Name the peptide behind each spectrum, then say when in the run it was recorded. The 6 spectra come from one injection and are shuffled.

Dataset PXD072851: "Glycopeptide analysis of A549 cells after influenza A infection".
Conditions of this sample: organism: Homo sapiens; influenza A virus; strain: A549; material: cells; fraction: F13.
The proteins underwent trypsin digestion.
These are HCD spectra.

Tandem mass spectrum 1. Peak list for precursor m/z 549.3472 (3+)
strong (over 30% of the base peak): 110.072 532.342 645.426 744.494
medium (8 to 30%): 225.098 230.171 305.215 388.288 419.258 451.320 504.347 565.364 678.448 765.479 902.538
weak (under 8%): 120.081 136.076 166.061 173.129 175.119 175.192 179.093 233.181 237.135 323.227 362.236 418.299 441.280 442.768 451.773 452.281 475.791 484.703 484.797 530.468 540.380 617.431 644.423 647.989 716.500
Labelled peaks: 451.320: y1 +K[TMTpro]; 565.364: y2 +N; 678.448: y3 +L; 765.479: y4 +S; 902.538: y5 +H; 451.773: y5^2+; 419.258: b1 +[TMTpro]-N; 532.342: b2 +I; 645.426: b3 +L; 744.494: b4 +V; 441.280: b5^2+ +H; 484.797: b6^2+ +S; 442.768: y5-18^2+; 475.791: b6-18^2+; 504.347: a2; 617.431: a3; 716.500: a4; 225.098: int. HS; 237.135: int. VH; 110.072: imm(H); 305.215: intact tag
Proposed sequence: [TMTpro]-NILVHSLNK[TMTpro] [very strong, 99%]
RT (min): 60.7

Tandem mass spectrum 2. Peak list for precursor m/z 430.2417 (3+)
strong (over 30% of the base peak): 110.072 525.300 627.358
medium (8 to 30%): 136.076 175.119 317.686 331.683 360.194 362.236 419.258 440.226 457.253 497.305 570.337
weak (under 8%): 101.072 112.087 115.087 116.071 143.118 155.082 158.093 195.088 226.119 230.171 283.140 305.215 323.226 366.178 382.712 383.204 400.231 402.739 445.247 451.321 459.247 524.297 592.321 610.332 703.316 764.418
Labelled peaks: 175.119: y1 +R; 400.231: y3 +PQ; 457.253: y4 +G; 570.337: y5 +L; 627.358: y6 +G; 764.418: y7 +H; 382.712: y7^2+; 362.236: b1 +[TMTpro]-G; 525.300: b2 +Y; 331.683: b3^2+ +H; 360.194: b4^2+ +G; 445.247: b6^2+ +LG; 158.093: y1-17; 383.204: y3-17; 440.226: y4-17; 610.332: y6-17; 497.305: a2; 155.082: int. GP; 195.088: int. HG; 226.119: int. PQ; 283.140: int. GPQ; 101.072: imm(Q); 110.072: imm(H); 112.087: imm(R-17); 136.076: imm(Y); 305.215: intact tag
Proposed sequence: [TMTpro]-GYHGLGPQR [very strong, 99%]
RT (min): 21.2

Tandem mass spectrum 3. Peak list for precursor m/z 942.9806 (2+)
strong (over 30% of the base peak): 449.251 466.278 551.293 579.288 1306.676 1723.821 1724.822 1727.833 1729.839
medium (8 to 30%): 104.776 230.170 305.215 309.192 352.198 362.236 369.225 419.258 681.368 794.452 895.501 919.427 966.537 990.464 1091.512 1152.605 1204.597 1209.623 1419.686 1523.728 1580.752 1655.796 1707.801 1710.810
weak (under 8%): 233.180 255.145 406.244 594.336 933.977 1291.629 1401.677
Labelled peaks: 369.225: y3 +PPR; 466.278: y4 +P; 594.336: y5 +Q; 681.368: y6 +S; 794.452: y7 +L; 895.501: y8 +T; 966.537: y9 +A; 1152.605: y11 +GE; 1209.623: y12 +G; 1306.676: y13 +P; 1523.728: y15 +GC[Carbamidomethyl]; 362.236: b1 +[TMTpro]-G; 419.258: b2 +G; 579.288: b3 +C[Carbamidomethyl]; 919.427: b7; 990.464: b8 +A; 1091.512: b9 +T; 1204.597: b10 +L; 1291.629: b11 +S; 1419.686: b12 +Q; 255.145: y2-17; 352.198: y3-17; 449.251: y4-17; 1401.677: b12-18; 551.293: a3; 933.977: parent-18^2+; 305.215: intact tag
Proposed sequence: [TMTpro]-GGC[Carbamidomethyl]PGGEATLSQPPPR [very strong, 99%]
RT (min): 27.4

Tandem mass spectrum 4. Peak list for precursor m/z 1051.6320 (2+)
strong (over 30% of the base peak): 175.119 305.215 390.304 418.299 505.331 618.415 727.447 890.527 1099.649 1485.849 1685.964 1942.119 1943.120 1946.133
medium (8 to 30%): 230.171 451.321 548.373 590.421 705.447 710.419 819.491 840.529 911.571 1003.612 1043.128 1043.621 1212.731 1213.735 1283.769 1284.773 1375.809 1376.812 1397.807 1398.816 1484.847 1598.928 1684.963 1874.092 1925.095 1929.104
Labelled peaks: 175.119: y1 +R; 727.447: y6; 840.529: y7 +L; 911.571: y8 +A; 1099.649: y10 +ST; 1212.731: y11 +I; 1283.769: y12 +A; 1397.807: y13 +N; 1484.847: y14 +S; 1684.963: y16 +SL; 418.299: b1 +[TMTpro]-L; 505.331: b2 +S; 618.415: b3 +L; 705.447: b4 +S; 819.491: b5 +N; 890.527: b6 +A; 1003.612: b7 +I; 1375.809: b11; 710.419: y6-17; 390.304: a1; 590.421: a3; 305.215: intact tag; 1213.735: y11 M+1; 1376.812: b11 M+1; 1485.849: y14 M+1
Proposed sequence: [TMTpro]-LSLSNAISTALPLTQLR [very strong, 99%]
RT (min): 116.5

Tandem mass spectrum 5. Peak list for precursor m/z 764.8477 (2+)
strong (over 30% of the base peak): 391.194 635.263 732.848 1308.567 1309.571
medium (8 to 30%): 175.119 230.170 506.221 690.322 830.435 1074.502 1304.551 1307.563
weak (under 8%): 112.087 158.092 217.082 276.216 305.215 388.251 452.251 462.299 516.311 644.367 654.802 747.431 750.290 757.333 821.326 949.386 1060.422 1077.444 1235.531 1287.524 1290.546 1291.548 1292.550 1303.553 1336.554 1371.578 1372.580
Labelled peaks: 175.119: y1 +R; 391.194: y3 +SE; 506.221: y4 +D; 635.263: y5 +E; 750.290: y6 +D; 821.326: y7 +A; 949.386: y8 +Q; 1077.444: y9 +Q; 452.251: b1 +[TMTpro]-M[Oxidation]; 158.092: y1-17; 1060.422: y9-17; 516.311: b2-64; 644.367: b3-64; 830.435: b5-64; 1074.502: b7-64; 1336.554: b9-18; 732.848: parent-64^2+; 112.087: imm(R-17); 305.215: intact tag
Proposed sequence: [TMTpro]-M[Oxidation]QQADEDSER [very strong, 99%]
RT (min): 13.7

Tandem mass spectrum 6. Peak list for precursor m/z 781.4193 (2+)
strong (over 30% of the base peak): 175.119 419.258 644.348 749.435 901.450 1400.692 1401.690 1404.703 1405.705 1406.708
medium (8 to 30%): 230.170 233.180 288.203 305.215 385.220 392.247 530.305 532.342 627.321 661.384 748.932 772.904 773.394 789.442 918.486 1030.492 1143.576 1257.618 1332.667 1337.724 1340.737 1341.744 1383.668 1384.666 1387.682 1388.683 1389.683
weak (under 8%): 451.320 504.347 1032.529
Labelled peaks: 175.119: y1 +R; 288.203: y2 +L; 530.305: y4 +QN; 644.348: y5 +N; 773.394: y6 +E; 901.450: y7 +Q; 1030.492: y8 +E; 1143.576: y9 +L; 419.258: b1 +[TMTpro]-N; 532.342: b2 +L; 661.384: b3 +E; 789.442: b4 +Q; 918.486: b5 +E; 1032.529: b6 +N; 385.220: y3-17; 627.321: y5-17; 504.347: a2; 772.904: parent-17^2+; 305.215: intact tag
Proposed sequence: [TMTpro]-NLEQENQNLR [very strong, 99%]
RT (min): 27.4